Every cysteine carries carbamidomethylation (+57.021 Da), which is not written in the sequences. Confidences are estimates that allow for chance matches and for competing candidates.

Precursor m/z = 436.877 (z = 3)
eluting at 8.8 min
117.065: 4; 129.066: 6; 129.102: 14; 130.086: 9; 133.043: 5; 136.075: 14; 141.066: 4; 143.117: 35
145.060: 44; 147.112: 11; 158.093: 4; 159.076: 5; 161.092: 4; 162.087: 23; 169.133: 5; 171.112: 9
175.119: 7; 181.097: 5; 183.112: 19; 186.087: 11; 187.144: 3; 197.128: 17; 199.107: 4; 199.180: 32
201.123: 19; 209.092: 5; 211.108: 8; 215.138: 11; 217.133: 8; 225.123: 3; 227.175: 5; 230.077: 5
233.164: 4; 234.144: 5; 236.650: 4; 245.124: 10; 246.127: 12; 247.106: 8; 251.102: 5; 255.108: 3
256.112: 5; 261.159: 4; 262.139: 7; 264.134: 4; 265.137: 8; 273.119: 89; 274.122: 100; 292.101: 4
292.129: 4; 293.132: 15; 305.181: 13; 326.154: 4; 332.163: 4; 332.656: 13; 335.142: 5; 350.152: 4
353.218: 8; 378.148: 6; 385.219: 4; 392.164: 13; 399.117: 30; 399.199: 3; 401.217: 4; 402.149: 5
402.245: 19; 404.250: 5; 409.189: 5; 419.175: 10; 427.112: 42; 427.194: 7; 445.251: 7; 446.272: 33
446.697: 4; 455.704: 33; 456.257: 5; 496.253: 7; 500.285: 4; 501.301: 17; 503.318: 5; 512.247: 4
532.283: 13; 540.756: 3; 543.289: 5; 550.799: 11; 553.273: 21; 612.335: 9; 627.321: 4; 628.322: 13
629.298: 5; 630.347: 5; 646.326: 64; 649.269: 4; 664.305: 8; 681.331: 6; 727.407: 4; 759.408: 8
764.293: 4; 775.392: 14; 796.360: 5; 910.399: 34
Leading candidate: EVGIGGDQGPHDK (secure, 99%)
Modifications: none | Elemental formula: C54H85N17O21 | Calculated monoisotopic mass: 1307.6106 Da | Matched intensity: 18% | Cleavages seen: 11 of 12 | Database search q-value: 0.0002 | Protein match: DNA-binding protein RFX5 (RFX5, P48382) | Protein positions: 416-428
Fragment ions:
- 147.112: y1
- 262.139: y2
- 399.199: y3
- 496.253: y4
- 553.273: y5
- 681.331: y6
- 796.360: y7
- 427.194: y8^2
- 910.399: y9
- 455.704: y9^2
- 512.247: y10^2
- 540.756: y11^2
- 129.102: y1-18
- 130.086: y1-17
- 664.305: y6-17
- 332.163: y6-18^2
- 332.656: y6-17^2
- 446.697: y9-18^2
- 211.108: b2-18
- 201.123: a2

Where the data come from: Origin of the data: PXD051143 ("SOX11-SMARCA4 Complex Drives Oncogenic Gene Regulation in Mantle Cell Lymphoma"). Taxonomy: Homo sapiens. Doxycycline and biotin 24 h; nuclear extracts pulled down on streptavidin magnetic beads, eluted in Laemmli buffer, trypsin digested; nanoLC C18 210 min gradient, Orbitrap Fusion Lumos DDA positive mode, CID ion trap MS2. Recorded for this sample: strain: JVM2; material: nuclear protein extract; genotype: BioID2-SOX11 fusion; treatment: doxycycline 0.1 ug/mL and biotin 50 uM; time: 24 h; extract: streptavidin pull-down of biotinylated proteins. Proteolytic enzyme: trypsin. Measured on Orbitrap Fusion Lumos (HCD).